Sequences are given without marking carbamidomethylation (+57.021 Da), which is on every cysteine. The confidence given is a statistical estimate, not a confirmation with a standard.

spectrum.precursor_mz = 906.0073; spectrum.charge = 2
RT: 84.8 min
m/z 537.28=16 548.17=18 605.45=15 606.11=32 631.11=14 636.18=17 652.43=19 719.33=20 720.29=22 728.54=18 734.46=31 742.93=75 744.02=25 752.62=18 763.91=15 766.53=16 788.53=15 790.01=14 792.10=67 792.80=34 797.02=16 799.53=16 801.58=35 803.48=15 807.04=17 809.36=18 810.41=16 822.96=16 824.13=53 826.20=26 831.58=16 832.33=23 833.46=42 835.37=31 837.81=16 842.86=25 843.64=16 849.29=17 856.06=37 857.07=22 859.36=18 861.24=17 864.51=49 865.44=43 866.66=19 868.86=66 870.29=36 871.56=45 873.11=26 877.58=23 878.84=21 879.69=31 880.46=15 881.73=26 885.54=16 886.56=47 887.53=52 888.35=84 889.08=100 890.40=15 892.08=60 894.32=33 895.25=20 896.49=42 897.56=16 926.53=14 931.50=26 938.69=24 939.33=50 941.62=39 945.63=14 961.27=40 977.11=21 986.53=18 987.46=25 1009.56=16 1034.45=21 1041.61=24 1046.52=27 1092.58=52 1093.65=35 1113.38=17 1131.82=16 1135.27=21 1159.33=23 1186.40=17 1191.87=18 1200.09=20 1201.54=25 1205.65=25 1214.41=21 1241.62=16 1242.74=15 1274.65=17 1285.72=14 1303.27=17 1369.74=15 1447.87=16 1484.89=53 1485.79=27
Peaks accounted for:
606.11,y5
719.33,y6 +L
832.33,y7 +L
945.63,y8 +L
1046.52,y9 +T
1274.65,y11 +DL
1484.89,y13 +PI
742.93,y13^2
792.80,y14^2 +V
537.28,b5
652.43,b6 +D
1092.58,b10
1205.65,b11 +L
1447.87,b13 +NQ
1093.65,b10 isotope
1485.79,y13 isotope
Putative peptide: LNVPIDLTLLLNQCGK (confident)
Formula: C80H139N21O24S
Calculated monoisotopic mass: 1810.0023 Da
Precursor error: -1.2 ppm
Matched intensity: 18%
Bond coverage: 10 of 15
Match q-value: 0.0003
Measured neutral mass: 1810.000 Da

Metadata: Proteolysis: trypsin. Fragmented by CID. Fragment tolerance: 0.5 m/z.